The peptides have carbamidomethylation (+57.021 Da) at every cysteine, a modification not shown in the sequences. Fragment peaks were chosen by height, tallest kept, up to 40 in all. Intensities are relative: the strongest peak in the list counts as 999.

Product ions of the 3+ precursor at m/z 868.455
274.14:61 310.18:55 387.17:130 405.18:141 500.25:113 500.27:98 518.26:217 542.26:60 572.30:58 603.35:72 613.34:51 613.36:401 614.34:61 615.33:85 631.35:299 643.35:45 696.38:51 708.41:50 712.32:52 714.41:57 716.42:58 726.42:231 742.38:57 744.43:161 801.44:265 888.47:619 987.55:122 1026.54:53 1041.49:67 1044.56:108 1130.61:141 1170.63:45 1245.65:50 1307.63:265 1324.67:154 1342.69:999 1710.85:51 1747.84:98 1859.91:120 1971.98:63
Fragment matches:
y13: 1342.69
y8: 888.47
y5: 613.36
b6: 631.35
y7: 801.44
b7-H2O: 726.42
b5: 518.26
b7: 744.43
y13-H2O: 1324.67
b11: 1130.61
b4: 405.18
b4-H2O: 387.17
y9: 987.55
y18: 1859.91
b5-H2O: 500.25
y10: 1044.56
b3: 274.14
int. PNSGVS: 542.26
y6: 714.41
b6-H2O: 613.34
y12: 1245.65
Call: SVSMIILLTDGMPNSGVSSTPQIQK
Confidence: 0.99
Mods: none; Calculated mass: 2602.3346 Da; Intensity explained: 76%; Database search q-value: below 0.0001; Neutral mass: 2602.343 Da; Stretches of unproven order: S1-S3, L8-G11, N14-S15, P21-K25

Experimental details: For digestion, trypsin was used. These spectra were measured on timsTOF Pro.